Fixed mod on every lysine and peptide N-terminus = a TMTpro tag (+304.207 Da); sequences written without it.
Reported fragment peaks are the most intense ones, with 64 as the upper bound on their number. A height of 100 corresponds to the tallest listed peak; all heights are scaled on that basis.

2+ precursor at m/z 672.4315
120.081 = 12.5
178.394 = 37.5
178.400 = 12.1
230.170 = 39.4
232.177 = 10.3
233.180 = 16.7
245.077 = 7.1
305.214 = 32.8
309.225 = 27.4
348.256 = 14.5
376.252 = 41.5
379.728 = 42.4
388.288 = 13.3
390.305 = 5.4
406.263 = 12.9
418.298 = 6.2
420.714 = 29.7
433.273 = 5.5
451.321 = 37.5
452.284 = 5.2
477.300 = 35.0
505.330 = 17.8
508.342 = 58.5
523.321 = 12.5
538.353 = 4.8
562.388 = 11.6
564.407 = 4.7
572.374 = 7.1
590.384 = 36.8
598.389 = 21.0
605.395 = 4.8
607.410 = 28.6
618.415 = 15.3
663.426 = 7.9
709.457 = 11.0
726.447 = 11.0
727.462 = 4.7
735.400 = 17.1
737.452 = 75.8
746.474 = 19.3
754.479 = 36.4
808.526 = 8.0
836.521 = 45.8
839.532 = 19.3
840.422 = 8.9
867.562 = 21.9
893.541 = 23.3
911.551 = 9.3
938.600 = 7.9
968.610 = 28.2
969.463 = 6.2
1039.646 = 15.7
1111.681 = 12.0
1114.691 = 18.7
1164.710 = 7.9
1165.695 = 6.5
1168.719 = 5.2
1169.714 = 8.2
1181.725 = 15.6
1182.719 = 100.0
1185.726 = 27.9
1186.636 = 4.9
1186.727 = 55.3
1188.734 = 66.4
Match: ATLFVGK 99%
Mods: only the fixed ones
Explained intensity: 42%
Protein: Chromosome transmission fidelity protein 8 (CTF8, P38877)
Organism: Saccharomyces cerevisiae
Measured neutral mass: 1342.848 Da
Order taken from the database: none
Annotated peaks: {"imm. F": 120.08, "tag ion": 305.21, "a1": 348.26, "b1": 376.25, "y1": 451.32, "b2": 477.30, "y2": 508.34, "a3": 562.39, "b3-H2O": 572.37, "b3": 590.38, "y3": 607.41, "precursor-H2O(2+)": 663.43, "a4": 709.46, "b4": 737.45, "y4": 754.48, "a5": 808.53, "b5": 836.52, "y5": 867.56, "b6": 893.54, "y6": 968.61}

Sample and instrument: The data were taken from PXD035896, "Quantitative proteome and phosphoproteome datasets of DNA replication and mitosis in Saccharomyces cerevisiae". The biological material was derived from Saccharomyces cerevisiae. The study profiles proteome and phosphoproteome changes during S-phase progression and mitotic arrest in budding yeast. Triplicate cultures were synchronized in G1 with alpha factor and released into fresh medium (harvested at 30 and 40 min, early and late S-phase) or into nocodazole (harvested at 90 min, mitotic arrest). Samples were multiplexed with TMT isobaric tags. The sample: strain: W303; material: cells; genotype: wild type; medium: YEPD (yeast extract, peptone, glucose); method: TMT isobaric labelling. Protein cleavage by trypsin. Fragmentation type: HCD.